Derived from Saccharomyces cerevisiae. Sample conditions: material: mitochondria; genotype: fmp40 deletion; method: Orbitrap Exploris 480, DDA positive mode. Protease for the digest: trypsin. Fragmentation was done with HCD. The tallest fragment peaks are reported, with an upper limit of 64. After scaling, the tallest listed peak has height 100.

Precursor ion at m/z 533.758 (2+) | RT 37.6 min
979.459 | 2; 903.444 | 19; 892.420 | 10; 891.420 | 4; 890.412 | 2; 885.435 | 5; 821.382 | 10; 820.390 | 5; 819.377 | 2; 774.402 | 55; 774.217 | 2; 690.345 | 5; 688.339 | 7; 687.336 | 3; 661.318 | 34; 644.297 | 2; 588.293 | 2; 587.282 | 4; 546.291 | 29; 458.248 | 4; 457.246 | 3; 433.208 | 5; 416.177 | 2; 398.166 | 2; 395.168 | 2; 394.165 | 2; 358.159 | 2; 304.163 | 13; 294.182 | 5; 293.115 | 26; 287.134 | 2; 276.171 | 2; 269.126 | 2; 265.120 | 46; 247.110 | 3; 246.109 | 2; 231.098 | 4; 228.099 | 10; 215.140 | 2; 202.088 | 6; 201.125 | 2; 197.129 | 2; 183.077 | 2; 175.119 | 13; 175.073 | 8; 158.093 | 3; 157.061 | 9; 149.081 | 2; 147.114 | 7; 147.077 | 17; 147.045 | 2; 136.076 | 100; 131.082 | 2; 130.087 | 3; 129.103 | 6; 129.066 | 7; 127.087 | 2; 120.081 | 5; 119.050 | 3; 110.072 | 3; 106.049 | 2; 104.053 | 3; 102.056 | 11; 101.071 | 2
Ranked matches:
- YEIDLEER, 0.99
Modifications: none
Theoretical neutral mass: 1065.4979 Da
Intensity explained: 65%
Cleavages seen: 7 of 7
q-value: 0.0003
Order not shown by the fragments: none
Peak identities:
102.056 imm. E
136.076 imm. Y
158.093 y1-NH3
175.119 y1
265.120 a2
287.134 y2-NH3
293.115 b2
304.163 y2
416.177 y3-NH3
433.208 y3
546.291 y4
644.297 y5-NH3
661.318 y5
774.402 y6
885.435 y7-H2O
903.444 y7